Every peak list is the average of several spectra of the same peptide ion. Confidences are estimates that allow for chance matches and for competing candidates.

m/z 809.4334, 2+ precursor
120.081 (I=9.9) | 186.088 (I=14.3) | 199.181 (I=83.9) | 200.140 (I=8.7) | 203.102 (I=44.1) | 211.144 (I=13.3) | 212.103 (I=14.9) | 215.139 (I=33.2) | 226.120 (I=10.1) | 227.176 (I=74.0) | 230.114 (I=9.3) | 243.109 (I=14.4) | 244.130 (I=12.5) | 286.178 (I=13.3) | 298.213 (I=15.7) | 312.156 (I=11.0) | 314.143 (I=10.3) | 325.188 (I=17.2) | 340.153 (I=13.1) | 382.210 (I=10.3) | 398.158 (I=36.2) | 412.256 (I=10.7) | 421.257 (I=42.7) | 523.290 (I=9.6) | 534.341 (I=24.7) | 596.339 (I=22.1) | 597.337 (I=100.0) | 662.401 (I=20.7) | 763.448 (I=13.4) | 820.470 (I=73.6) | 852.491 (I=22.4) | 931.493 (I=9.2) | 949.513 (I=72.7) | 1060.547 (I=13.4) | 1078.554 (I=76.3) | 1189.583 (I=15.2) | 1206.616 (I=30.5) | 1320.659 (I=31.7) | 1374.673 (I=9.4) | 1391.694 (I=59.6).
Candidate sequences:
#1 LLANQEEGTQIRVF [very strong]
Modifications: none
Chemical formula: C71H116N20O23
Monoisotopic mass: 1616.8522 Da
Explained intensity: 67%
Interpreted peaks:
120.081: Imm-F
186.088: int AN
199.181: a2
212.103: int TQ-18
227.176: b2
230.114: int TQ
243.109: int NQ
298.213: b3
314.143: int ANQ
412.256: b4
421.257: y3
523.290: b5-17
534.341: y4
662.401: y5
763.448: y6
820.470: y7
949.513: y8
1060.547: y9-18
1078.554: y9
1189.583: y10-17
1206.616: y10
1320.659: y11
1374.673: y12-17
1391.694: y12

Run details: Taxon: Escherichia coli. Fragmentation by HCD.